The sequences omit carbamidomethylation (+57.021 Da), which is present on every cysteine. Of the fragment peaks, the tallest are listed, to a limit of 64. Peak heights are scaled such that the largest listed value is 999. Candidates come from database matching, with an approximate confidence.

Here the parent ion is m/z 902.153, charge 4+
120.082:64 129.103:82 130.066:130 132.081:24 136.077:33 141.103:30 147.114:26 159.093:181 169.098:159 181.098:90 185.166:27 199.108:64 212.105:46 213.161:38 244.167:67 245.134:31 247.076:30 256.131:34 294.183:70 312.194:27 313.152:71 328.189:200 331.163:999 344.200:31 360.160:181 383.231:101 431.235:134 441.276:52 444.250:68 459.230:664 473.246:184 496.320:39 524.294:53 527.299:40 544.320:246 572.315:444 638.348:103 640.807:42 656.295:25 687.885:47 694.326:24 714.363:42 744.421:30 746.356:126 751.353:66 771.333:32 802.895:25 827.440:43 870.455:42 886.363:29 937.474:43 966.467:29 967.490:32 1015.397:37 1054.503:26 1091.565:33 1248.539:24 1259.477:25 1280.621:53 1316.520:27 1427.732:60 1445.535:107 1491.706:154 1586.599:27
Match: KPEDWDDEEDGEWTAPTIPNPEYM[+15.9949]GEWKPK
Confidence: 90%
Theoretical neutral mass: 3604.5617 Da
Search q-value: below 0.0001
Precursor neutral mass: 3604.583 Da
Residues whose order the peaks leave open: K1-W5, E9-D10, W13-T14, A15-T17, P19-N20, P21-E22, Y23-M24, E26-K28
Matched peaks: 147.114 = y1; 244.167 = y2; 344.200 = y5^2; 744.421 = y6; 1054.503 = y8; 1280.621 = y10; 640.807 = y10^2; 1491.706 = y12; 746.356 = y12^2; 802.895 = y13^2; 937.474 = y16^2; 656.295 = b5; 771.333 = b6; 886.363 = b7; 1015.397 = b8; 1259.477 = b10; 1316.520 = b11; 1445.535 = b12; 129.103 = y1-H2O; 827.440 = y7-CH4SO; 169.098 = b3-H2O^2; 136.077 = Imm-Y; 159.093 = Imm-W

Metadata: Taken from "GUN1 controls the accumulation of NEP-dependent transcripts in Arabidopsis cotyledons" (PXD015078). Sample from Arabidopsis thaliana. Experimental condition: strain: Col-0; genotype: wild type; material: seedlings (cotyledons); treatment: lincomycin; time: 6 days after sowing; extract: soluble protein fraction. Protease used: trypsin. Data acquired on Q Exactive.